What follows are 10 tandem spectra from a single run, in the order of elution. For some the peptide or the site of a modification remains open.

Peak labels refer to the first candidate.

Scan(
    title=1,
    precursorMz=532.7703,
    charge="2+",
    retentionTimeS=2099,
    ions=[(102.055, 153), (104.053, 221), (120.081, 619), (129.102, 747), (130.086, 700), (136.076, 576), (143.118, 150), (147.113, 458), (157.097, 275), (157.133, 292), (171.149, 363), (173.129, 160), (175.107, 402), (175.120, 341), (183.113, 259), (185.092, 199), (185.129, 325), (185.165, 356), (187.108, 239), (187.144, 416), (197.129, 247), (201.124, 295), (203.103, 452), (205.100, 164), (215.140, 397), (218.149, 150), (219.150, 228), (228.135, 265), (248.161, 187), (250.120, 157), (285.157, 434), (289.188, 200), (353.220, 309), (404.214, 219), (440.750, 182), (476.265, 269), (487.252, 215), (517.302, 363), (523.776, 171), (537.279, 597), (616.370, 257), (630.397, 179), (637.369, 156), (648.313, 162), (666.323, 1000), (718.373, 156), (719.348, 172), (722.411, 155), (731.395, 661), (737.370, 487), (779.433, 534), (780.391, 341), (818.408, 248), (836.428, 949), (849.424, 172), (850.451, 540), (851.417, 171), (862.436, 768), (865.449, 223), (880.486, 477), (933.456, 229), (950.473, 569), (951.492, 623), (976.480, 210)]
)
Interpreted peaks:
| m/z | ion |
|---|---|
| 147.113 | y1 |
| 218.149 | y2 |
| 289.188 | y3 |
| 404.214 | y4 |
| 517.302 | y5 |
| 616.370 | y6 |
| 731.395 | y7 |
| 862.436 | y8 |
| 203.103 | b2 |
| 129.102 | y1-H2O |
| 130.086 | y1-NH3 |
| 201.124 | y2-NH3 |
| 185.092 | b2-H2O |
| 175.107 | a2 |
| 104.053 | imm M |
Top candidate: TTMDVIDAAK
Estimated probability: 0.99
Next best: -
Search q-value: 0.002

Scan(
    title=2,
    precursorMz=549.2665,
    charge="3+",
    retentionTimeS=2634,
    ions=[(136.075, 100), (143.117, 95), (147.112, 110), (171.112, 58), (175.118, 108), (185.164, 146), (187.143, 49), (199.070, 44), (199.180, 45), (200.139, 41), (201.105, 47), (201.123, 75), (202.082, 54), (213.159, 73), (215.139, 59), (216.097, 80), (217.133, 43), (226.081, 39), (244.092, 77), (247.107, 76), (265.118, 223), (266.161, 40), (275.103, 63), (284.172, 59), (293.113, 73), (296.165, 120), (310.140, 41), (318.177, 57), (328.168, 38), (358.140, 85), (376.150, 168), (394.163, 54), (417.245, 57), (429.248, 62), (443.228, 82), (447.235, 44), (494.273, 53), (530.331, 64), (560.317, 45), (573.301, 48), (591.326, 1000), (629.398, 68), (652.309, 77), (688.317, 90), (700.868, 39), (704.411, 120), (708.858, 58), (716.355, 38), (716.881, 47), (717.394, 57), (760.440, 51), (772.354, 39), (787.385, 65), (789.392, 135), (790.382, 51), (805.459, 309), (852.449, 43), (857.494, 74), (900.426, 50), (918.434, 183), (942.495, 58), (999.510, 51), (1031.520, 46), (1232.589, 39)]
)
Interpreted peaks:
| m/z | ion |
|---|---|
| 147.112 | y1 |
| 284.172 | y2 |
| 447.235 | y3 |
| 560.317 | y4 |
| 789.392 | y6 |
| 918.434 | y7 |
| 1031.520 | y8 |
| 1232.589 | y10 |
| 244.092 | b2 |
| 266.161 | y2-H2O |
| 772.354 | y6-NH3 |
| 900.426 | y7-H2O |
| 226.081 | b2-H2O |
| 216.097 | a2 |
| 136.075 | imm Y |
Top candidate: NEGLSNIENDLYHK
Estimated probability: 0.99
Next best: -
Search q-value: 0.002

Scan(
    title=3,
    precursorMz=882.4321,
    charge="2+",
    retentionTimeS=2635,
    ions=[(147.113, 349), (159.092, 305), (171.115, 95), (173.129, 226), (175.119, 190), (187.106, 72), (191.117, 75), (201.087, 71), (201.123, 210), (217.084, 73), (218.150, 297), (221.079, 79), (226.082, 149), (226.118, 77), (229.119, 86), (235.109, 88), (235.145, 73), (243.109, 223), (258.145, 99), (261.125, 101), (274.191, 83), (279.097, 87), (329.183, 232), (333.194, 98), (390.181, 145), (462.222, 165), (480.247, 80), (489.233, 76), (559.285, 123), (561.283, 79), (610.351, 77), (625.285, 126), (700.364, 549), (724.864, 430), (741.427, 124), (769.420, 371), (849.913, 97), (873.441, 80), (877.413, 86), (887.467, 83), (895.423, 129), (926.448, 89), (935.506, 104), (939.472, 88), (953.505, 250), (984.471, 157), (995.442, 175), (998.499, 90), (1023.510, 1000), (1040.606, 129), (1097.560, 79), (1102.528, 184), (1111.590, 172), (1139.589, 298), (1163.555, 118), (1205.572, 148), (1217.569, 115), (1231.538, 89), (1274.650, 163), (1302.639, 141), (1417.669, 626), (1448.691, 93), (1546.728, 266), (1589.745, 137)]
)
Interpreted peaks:
| m/z | ion |
|---|---|
| 147.113 | y1 |
| 218.150 | y2 |
| 462.222 | y4 |
| 625.285 | y5 |
| 995.442 | y8 |
| 1205.572 | y10 |
| 1448.691 | y12 |
| 724.864 | y12++ |
| 201.123 | b2 |
| 559.285 | b5 |
| 769.420 | b7 |
| 953.505 | b9 |
| 1139.589 | b10 |
| 1302.639 | b11 |
| 1417.669 | b12 |
| 1546.728 | b13 |
| 329.183 | y3-H2O |
| 935.506 | b9-H2O |
| 561.283 | b10-H2O++ |
| 173.129 | a2 |
| 741.427 | a7 |
| 1111.590 | a10 |
| 1274.650 | a11 |
| 873.441 | prec-H2O++ |
| 201.087 | internal EA |
| 229.119 | internal LD |
| 279.097 | internal YD |
| 159.092 | imm W |
Top candidate: SLDSRPLPSWYDEAK
Estimated probability: 0.99
Next best: -
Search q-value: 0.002

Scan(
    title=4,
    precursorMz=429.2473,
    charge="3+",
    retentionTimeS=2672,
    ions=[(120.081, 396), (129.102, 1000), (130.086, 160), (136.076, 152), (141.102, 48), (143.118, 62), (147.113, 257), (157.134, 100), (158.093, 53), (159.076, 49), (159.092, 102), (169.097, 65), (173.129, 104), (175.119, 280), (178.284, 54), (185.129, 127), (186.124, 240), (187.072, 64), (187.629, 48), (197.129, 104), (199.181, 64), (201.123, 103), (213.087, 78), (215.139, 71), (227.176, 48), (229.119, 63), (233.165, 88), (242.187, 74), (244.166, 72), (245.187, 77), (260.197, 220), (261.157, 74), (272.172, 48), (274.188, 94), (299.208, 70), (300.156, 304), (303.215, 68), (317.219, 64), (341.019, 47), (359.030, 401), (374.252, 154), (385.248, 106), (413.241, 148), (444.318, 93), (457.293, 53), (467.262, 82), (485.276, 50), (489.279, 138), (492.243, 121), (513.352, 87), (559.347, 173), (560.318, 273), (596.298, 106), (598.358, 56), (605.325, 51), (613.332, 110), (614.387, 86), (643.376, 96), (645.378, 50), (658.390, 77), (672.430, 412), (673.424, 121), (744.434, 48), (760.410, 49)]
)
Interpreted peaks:
| m/z | ion |
|---|---|
| 175.119 | y1 |
| 303.215 | y2 |
| 374.252 | y3 |
| 187.629 | y3++ |
| 489.279 | y4 |
| 560.318 | y5 |
| 242.187 | b2 |
| 613.332 | b5 |
| 158.093 | y1-NH3 |
| 467.262 | b4-NH3 |
Top candidate: KLQNELADAKR
Estimated probability: 0.99
Next best: -
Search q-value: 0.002

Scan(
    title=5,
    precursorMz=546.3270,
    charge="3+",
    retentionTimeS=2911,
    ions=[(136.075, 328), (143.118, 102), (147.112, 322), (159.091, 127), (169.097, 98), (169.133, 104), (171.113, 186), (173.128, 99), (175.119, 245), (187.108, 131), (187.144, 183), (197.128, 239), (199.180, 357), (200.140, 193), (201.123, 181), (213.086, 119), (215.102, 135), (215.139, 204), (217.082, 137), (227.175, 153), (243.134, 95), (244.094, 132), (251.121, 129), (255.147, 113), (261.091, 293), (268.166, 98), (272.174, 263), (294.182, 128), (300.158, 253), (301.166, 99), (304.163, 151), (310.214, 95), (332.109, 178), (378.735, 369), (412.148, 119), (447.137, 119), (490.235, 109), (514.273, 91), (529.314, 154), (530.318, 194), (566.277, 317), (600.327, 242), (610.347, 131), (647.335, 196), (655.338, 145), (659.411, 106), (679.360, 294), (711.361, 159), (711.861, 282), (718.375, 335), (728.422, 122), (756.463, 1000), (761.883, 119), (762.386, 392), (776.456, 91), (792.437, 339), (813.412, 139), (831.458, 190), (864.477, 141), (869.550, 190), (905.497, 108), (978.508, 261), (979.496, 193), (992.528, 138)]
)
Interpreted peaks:
| m/z | ion |
|---|---|
| 147.112 | y1 |
| 659.411 | y6 |
| 756.463 | y7 |
| 378.735 | y7++ |
| 869.550 | y8 |
| 227.175 | b2 |
| 655.338 | b6 |
| 864.477 | b8-NH3 |
| 199.180 | a2 |
| 268.166 | internal IPG |
Top candidate: ILQDQGIIPGIKVDK
Estimated probability: 0.75
Next best: LLQDQGIIPGIKVDK (confidence 0.15)
Mass alone cannot separate the I and L versions.

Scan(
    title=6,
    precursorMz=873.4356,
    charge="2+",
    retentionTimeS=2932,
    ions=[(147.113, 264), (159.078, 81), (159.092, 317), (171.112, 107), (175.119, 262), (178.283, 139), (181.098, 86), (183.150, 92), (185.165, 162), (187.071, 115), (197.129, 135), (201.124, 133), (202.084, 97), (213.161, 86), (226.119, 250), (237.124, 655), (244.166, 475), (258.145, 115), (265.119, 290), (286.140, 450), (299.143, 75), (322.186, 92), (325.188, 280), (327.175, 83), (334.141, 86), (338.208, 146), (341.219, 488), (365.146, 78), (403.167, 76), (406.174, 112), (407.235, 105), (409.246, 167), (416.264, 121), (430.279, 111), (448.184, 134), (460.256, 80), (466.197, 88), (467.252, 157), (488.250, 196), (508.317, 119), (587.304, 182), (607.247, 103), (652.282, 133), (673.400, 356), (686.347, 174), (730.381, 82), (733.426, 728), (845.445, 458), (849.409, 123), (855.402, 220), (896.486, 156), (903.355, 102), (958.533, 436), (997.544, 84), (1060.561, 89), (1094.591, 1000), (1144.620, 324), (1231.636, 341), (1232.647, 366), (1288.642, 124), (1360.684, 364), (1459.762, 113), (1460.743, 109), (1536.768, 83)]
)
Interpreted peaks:
| m/z | ion |
|---|---|
| 147.113 | y1 |
| 409.246 | y3 |
| 508.317 | y4 |
| 733.426 | y6 |
| 896.486 | y7 |
| 997.544 | y8 |
| 1094.591 | y9 |
| 265.119 | b2 |
| 466.197 | b4 |
| 652.282 | b5 |
| 334.141 | b3-H2O |
| 448.184 | b4-H2O |
| 237.124 | a2 |
| 325.188 | internal PQV |
| 365.146 | internal YSN |
| 488.250 | internal YPQV |
| 159.092 | imm W |
Top candidate: TYSNWPTYPQVYVK
Estimated probability: 0.99
Next best: -
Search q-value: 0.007

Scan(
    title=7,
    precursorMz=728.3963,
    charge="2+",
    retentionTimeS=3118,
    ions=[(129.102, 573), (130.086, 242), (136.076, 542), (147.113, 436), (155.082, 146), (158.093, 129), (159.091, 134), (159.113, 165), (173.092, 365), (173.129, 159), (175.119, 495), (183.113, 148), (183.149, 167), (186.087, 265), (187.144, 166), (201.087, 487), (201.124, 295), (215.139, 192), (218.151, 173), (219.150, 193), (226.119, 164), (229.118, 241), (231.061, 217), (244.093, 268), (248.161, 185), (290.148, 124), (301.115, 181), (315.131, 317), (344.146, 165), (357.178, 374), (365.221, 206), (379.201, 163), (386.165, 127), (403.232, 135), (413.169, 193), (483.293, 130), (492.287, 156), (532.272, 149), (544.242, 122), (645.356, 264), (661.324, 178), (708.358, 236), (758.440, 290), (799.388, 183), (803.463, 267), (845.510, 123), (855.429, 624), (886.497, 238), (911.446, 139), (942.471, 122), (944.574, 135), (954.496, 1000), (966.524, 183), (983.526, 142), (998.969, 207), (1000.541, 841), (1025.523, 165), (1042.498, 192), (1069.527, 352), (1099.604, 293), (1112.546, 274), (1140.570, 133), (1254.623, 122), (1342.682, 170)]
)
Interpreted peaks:
| m/z | ion |
|---|---|
| 175.119 | y1 |
| 290.148 | y2 |
| 403.232 | y3 |
| 532.272 | y4 |
| 645.356 | y5 |
| 758.440 | y6 |
| 886.497 | y7 |
| 1000.541 | y8 |
| 1099.604 | y9 |
| 1342.682 | y11 |
| 229.118 | b2 |
| 357.178 | b3 |
| 158.093 | y1-NH3 |
| 201.124 | a2 |
Top candidate: IDQVNQLLELDR
Estimated probability: 0.99
Next best: -
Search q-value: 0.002

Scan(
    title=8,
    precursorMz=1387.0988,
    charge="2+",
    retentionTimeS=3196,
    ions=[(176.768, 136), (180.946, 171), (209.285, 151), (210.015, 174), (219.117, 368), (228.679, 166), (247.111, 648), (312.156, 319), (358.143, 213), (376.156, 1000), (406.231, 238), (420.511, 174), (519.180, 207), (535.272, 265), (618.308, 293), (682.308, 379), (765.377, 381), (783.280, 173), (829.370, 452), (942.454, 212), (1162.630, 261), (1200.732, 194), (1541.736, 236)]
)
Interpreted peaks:
| m/z | ion |
|---|---|
| 406.231 | y4 |
| 535.272 | y5 |
| 682.308 | y6 |
| 829.370 | y7 |
| 942.454 | y8 |
| 1541.736 | y14 |
| 247.111 | b2 |
| 376.156 | b3 |
| 783.280 | b6 |
| 618.308 | y6-CH4SO |
| 765.377 | y7-CH4SO |
| 312.156 | b3-CH4SO |
| 358.143 | b3-H2O |
| 219.117 | a2 |
Top candidate: M[+15.9949]VEYEDAQSYAEDNGLLFM[+15.9949]ETSAK
Estimated probability: 0.90
Next best: -
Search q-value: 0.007

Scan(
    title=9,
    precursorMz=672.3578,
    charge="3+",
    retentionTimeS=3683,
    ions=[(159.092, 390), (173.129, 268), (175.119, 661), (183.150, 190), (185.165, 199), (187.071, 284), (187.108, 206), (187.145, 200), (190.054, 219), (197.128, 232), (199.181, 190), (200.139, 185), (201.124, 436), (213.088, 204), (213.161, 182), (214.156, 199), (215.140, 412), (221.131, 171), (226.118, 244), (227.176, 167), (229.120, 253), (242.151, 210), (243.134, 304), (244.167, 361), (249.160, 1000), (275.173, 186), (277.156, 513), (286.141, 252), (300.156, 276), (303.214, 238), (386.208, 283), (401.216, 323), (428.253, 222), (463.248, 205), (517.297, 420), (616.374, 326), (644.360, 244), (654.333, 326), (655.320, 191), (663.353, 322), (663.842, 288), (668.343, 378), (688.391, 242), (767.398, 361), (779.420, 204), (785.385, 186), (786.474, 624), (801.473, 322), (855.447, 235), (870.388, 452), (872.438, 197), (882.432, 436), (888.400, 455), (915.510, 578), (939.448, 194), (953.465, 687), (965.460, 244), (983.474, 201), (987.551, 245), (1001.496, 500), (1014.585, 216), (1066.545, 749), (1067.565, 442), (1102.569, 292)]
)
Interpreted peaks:
| m/z | ion |
|---|---|
| 275.173 | y2 |
| 517.297 | y4 |
| 616.374 | y5 |
| 786.474 | y7 |
| 915.510 | y8 |
| 1014.585 | y9 |
| 428.253 | b5 |
| 888.400 | b9 |
| 1001.496 | b10 |
| 386.208 | y3-H2O |
| 870.388 | b9-H2O |
| 983.474 | b10-H2O |
| 200.139 | a3 |
| 286.141 | internal VEG |
| 300.156 | internal EGL |
Top candidate: LGGTVDDTELVEGLVLEQK
Estimated probability: 0.90
Next best: -
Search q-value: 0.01

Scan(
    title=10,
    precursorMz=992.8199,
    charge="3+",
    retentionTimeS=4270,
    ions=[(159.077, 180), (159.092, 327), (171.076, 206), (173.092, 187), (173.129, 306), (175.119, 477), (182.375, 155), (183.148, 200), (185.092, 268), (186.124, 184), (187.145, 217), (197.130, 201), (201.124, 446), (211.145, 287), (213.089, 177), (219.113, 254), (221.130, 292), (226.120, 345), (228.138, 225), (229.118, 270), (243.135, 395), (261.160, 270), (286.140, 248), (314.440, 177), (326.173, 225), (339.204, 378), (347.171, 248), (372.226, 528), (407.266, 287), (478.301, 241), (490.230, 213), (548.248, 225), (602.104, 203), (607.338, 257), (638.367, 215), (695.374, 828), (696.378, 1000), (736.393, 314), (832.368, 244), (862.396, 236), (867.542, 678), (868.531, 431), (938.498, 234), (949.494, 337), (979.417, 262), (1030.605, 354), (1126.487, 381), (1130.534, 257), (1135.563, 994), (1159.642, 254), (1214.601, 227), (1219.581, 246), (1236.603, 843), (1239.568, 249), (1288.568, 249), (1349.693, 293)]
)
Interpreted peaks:
| m/z | ion |
|---|---|
| 407.266 | y3 |
| 478.301 | y4 |
| 607.338 | y5 |
| 736.393 | y6 |
| 949.494 | y8 |
| 1135.563 | y10 |
| 1236.603 | y11 |
| 1349.693 | y12 |
| 219.113 | b2 |
| 347.171 | b3 |
| 832.368 | b7 |
| 979.417 | b8 |
| 1126.487 | b9 |
| 1239.568 | b10 |
| 1219.581 | y11-NH3 |
Top candidate: FAQENELM[+15.9949]FLETSALTGENVEEAFLK
Estimated probability: 0.75
Next best: FAQENEIM[+15.9949]FLETSALTGENVEEAFLK (confidence 0.15)
Mass alone cannot separate the I and L versions.

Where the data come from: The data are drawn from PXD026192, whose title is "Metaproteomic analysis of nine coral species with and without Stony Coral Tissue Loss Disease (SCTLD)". Experimental condition: organism: Pseudodiploria clivosa; material: coral nubbin (tissue with skeleton). Proteins were cut into peptides with trypsin. The experiment used Orbitrap Fusion Lumos as its mass spectrometer.